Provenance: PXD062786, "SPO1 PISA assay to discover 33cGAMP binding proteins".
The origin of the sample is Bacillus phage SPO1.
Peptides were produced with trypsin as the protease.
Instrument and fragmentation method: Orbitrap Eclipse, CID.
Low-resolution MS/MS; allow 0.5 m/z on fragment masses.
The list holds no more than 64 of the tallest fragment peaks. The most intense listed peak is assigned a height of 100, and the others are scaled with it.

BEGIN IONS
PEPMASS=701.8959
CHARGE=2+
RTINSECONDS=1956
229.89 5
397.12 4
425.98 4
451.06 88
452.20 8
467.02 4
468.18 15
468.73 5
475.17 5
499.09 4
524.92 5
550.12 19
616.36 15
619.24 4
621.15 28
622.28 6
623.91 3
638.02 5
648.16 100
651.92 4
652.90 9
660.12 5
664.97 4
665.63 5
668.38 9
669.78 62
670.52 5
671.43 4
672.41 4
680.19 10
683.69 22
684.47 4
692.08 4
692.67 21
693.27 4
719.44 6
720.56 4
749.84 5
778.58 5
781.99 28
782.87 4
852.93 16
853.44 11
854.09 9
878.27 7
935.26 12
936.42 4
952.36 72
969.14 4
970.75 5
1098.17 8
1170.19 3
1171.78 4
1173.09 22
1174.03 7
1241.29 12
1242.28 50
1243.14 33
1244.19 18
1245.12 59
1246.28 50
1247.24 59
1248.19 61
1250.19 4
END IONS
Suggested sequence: (tmtpro)-M(diox)GQEAVK(tmtpro)
Reliability: 90%
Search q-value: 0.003
Precursor neutral mass: 1401.777 Da
Ions assigned: 451.06 y1, 550.12 y2, 621.15 y3, 878.27 y5, 935.26 y6, 524.92 b2, 652.90 b3, 781.99 b4, 852.93 b5, 952.36 b6, 468.18 b1 or y6++, 692.67 precursor-H2O++, 452.20 y1 iso1, 622.28 y3 iso1, 782.87 b4 iso1, 936.42 y6 iso1